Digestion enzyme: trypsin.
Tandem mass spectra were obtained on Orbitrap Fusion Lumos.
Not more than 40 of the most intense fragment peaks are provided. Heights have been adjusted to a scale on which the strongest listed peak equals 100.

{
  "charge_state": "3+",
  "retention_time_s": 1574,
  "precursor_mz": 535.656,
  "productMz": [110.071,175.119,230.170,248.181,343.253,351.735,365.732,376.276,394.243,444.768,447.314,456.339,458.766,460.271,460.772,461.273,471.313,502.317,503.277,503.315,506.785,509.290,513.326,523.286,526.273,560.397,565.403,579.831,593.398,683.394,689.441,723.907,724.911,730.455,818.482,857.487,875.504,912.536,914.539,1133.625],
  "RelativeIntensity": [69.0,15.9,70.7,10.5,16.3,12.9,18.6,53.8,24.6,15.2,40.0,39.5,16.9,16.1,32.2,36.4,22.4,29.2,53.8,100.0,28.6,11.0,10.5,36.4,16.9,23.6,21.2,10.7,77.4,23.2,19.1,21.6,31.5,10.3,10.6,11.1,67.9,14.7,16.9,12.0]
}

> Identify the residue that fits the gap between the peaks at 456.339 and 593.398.
With a residue mass of 137.059, histidine (H) matches the gap of 137.059.

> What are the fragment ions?
m/z 376.276: y1+ +K(tmt)
m/z 447.314: y2+ +A
m/z 560.397: y3+ +L
m/z 689.441: y4+ +E
m/z 818.482: y5+ +E
m/z 875.504: y6+ +G
m/z 506.785: y7++ +H
m/z 343.253: b1+ +(tmt)-I
m/z 456.339: b2+ +L
m/z 593.398: b3+ +H
m/z 730.455: b4+ +H
m/z 365.732: b4++
m/z 394.243: b5++ +G
m/z 458.766: b6++ +E
m/z 523.286: b7++ +E
m/z 579.831: b8++ +L
m/z 857.487: y6-H2O+
m/z 565.403: a3+
m/z 110.071: imm. H
m/z 230.170: whole tag

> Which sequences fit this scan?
{"(tmt)-ILHHGEELAK(tmt)": "very strong"}

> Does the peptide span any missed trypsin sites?
Zero missed sites.

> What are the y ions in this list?
y1, y2, y3, y4, y5, y6 and y7.

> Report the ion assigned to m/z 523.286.
The signal at m/z 523.286 is annotated b7++: the first 7 residues (ILHHGEE), charge 2+.